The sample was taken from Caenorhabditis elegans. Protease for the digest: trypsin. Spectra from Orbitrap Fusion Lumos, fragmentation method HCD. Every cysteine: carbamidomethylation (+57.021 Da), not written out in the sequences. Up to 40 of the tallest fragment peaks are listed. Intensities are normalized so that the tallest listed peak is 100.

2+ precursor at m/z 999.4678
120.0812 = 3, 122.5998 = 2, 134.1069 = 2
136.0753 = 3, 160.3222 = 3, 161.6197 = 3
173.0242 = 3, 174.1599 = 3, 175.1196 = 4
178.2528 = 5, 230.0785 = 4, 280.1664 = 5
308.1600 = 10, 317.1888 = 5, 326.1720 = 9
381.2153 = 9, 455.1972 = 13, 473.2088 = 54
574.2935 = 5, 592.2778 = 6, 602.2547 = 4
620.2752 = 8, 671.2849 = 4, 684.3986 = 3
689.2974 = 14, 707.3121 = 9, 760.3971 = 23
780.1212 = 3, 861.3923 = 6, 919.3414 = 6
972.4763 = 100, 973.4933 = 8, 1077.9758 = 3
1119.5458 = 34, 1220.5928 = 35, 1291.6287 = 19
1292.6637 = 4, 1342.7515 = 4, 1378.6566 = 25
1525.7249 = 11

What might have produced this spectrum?
(pyro)-QTLM(ox)FSATFPDSVQEAAR - firm, 99%

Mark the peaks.
175.1196 (y1), 574.2935 (y5), 760.3971 (y7), 972.4763 (y9), 1119.5458 (y10), 1220.5928 (y11), 1291.6287 (y12), 1378.6566 (y13), 1525.7249 (y14), 326.1720 (b3), 473.2088 (b4), 620.2752 (b5), 707.3121 (b6), 308.1600 (b3-H2O), 455.1972 (b4-H2O), 689.2974 (b6-H2O), 861.3923 (b8-H2O), 592.2778 (a5), 120.0812 (immonium F)